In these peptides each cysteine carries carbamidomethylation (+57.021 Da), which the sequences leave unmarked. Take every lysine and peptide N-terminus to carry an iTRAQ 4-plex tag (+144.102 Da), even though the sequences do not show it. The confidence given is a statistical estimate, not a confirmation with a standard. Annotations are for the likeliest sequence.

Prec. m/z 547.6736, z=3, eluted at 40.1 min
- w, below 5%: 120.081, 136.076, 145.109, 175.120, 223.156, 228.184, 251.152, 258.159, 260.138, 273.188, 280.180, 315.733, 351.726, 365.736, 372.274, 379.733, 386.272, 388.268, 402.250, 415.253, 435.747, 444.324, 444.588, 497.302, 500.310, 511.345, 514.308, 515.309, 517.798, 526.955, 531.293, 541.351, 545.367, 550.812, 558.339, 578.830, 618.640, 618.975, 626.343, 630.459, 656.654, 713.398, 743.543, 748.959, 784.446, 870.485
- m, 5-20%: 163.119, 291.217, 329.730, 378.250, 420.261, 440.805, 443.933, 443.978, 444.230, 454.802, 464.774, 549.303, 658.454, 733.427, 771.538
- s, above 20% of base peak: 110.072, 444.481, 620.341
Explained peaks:
m/z 291.217: y1+
m/z 420.261: y2+
m/z 549.303: y3+
m/z 620.341: y4+
m/z 733.427: y5+
m/z 870.485: y6+
m/z 435.747: y6++
m/z 545.367: b2+
m/z 273.188: b2++
m/z 658.454: b3+
m/z 329.730: b3++
m/z 771.538: b4+
m/z 386.272: b4++
m/z 454.802: b5++
m/z 511.345: b6++
m/z 402.250: y2-H2O+
m/z 531.293: y3-H2O+
m/z 630.459: a3+
m/z 743.543: a4+
m/z 110.072: imm(H)
m/z 145.109: intact tag
Best candidate: KQLLHLAEEK
Confidence: high
Modifications: only the fixed ones; Theoretical neutral mass: 1639.9987 Da; Precursor mass error: +0.2 ppm; Cleavages seen: 8 of 9; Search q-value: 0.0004; Species: Homo sapiens; Precursor neutral mass: 1639.999 Da

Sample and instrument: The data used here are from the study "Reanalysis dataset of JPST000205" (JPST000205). Taxon: Homo sapiens. Experimental condition: strain: HCT116; material: cells; health: colorectal cancer; itraq mix: metastatic clone (116, 117) vs non-metastatic parent clone (114, 115). Digestion: trypsin. Acquired on LTQ Orbitrap Velos.